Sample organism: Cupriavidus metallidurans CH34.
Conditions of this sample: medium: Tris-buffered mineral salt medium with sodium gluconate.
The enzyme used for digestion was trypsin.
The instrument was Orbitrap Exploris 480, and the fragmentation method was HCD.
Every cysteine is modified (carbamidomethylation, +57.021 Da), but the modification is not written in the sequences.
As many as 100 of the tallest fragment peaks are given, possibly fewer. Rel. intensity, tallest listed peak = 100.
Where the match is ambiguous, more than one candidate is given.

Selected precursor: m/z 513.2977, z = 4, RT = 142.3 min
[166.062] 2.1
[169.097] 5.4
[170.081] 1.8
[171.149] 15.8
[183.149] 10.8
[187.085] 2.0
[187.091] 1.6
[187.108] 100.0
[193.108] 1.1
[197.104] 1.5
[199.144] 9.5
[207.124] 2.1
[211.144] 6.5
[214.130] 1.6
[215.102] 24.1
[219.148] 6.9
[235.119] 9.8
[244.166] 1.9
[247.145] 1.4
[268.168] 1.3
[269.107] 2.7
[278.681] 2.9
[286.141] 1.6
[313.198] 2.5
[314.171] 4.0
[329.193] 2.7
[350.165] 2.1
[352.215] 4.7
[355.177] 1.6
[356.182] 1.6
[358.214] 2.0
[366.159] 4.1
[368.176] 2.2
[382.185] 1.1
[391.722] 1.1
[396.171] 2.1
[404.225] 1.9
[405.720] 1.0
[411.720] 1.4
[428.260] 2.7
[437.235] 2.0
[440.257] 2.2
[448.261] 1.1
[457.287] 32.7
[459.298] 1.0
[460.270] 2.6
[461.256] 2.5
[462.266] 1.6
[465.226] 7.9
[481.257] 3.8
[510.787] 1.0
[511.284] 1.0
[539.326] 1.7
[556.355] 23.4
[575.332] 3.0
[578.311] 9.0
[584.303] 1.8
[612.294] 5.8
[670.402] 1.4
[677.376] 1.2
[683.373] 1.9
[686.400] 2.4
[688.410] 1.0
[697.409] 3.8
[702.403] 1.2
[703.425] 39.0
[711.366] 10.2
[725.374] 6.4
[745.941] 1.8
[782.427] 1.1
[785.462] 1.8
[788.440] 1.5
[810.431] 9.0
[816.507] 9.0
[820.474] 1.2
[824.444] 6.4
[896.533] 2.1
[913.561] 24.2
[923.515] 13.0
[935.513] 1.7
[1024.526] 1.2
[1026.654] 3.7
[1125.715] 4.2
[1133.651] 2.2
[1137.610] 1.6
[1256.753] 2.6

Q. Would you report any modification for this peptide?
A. None.

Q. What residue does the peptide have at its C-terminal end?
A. Lysine, written K.

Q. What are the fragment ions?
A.
m/z 244.166: y2
m/z 457.287: y4
m/z 556.355: y5
m/z 278.681: y5^2+
m/z 703.425: y6
m/z 352.215: y6^2+
m/z 816.507: y7
m/z 913.561: y8
m/z 1026.654: y9
m/z 1125.715: y10
m/z 1256.753: y11
m/z 697.409: y12^2+
m/z 745.941: y13^2+
m/z 215.102: b2
m/z 314.171: b3
m/z 1024.526: b9
m/z 1137.610: b10
m/z 440.257: y4-17
m/z 539.326: y5-17
m/z 686.400: y6-17
m/z 896.533: y8-17
m/z 788.440: b14-18^2+
m/z 187.108: a2
m/z 171.149: internal-VV-28
m/z 183.149: internal-IP-28
m/z 199.144: internal-VV
m/z 207.124: internal-PH-28
m/z 211.144: internal-IP
m/z 214.130: internal-GR
m/z 219.148: internal-VF-28
m/z 235.119: internal-PH
m/z 247.145: internal-VF
m/z 269.107: internal-HM
m/z 313.198: internal-VGR
m/z 358.214: internal-PLF
m/z 366.159: internal-PHM
m/z 368.176: internal-HMV
m/z 382.185: internal-FPH
m/z 460.270: internal-FVGR
m/z 465.226: internal-PHMV
m/z 481.257: internal-VFPH
m/z 578.311: internal-PHMVI
m/z 670.402: internal-PLFVGR

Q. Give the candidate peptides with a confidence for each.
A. DVVVFPHMVIPLFVGRPK - very strong, 99%

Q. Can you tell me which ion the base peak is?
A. The peak at m/z 187.108 is a2: the first 2 residues (DV), charge 1+, minus CO.

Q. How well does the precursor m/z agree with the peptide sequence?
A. The calculated m/z equals 513.2972; accordingly, the error equals +0.9 ppm.